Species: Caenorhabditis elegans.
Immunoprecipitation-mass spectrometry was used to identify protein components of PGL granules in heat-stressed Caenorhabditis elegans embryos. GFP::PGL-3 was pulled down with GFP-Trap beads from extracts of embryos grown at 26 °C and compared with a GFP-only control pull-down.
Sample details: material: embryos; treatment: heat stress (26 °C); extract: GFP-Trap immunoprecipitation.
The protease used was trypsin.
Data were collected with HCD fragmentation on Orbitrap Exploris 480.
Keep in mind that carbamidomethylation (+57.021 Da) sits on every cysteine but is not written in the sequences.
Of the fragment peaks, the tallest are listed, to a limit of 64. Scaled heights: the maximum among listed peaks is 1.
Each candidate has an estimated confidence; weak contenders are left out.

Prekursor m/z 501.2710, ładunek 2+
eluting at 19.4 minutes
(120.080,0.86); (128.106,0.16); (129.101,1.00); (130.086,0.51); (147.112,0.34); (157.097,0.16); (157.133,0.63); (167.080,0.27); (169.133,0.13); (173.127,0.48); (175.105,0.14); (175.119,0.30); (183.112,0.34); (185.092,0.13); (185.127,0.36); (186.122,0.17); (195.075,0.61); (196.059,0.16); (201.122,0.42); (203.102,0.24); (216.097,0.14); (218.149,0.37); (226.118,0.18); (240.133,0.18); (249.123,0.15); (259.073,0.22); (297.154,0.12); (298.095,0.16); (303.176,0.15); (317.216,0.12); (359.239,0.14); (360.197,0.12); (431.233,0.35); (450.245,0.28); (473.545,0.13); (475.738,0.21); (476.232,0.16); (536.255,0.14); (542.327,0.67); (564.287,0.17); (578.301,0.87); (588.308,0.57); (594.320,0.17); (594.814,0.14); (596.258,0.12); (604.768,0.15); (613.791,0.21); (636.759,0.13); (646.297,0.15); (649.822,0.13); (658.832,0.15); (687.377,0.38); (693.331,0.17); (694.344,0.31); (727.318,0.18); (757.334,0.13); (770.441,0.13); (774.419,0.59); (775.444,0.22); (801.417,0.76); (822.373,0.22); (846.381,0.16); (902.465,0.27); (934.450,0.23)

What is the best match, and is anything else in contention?
VTNVNDLAR (prob. 99%)

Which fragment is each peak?
* 175.119 = y1
* 359.239 = y3
* 588.308 = y5
* 687.377 = y6
* 801.417 = y7
* 902.465 = y8
* 201.122 = b2
* 183.112 = b2-H2O
* 297.154 = b3-H2O
* 173.127 = a2

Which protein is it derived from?
Spectrin beta chain (unc-70, E0AHA7), residues 964 to 972.